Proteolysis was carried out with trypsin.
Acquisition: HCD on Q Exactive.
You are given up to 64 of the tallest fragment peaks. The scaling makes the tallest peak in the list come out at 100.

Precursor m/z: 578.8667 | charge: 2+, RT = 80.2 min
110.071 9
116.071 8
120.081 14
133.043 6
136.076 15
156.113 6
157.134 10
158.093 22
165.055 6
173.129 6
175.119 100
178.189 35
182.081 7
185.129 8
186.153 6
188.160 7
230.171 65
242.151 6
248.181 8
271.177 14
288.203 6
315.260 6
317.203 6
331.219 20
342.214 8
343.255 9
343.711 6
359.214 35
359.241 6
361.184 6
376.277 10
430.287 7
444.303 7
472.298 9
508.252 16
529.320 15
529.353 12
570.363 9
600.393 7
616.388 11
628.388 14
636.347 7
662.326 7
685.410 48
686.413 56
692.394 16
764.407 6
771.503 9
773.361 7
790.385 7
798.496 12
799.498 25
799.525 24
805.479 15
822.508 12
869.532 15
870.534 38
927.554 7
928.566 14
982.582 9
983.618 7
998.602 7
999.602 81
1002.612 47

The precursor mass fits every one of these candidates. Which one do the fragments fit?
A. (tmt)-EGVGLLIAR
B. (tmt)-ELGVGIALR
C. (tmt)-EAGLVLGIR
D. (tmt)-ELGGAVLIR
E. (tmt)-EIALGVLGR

Chosen: B ((tmt)-ELGVGIALR). For the b and y ions, the match counts are 5 for A, 10 for B, 4 for C, 6 for D and 3 for E.

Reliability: confident, 99%
Ion assignments: y1-NH3 158.093 | y1 175.119 | cleaved tag 230.171 | internal GIA 242.151 | y2-NH3 271.177 | y2 288.203 | a1 331.219 | y3-NH3 342.214 | b1 359.214 | y3 359.241 | a2 444.303 | b2 472.298 | b3 529.320 | a4 600.393 | b4 628.388 | b5 685.410 | b6 798.496 | b7 869.532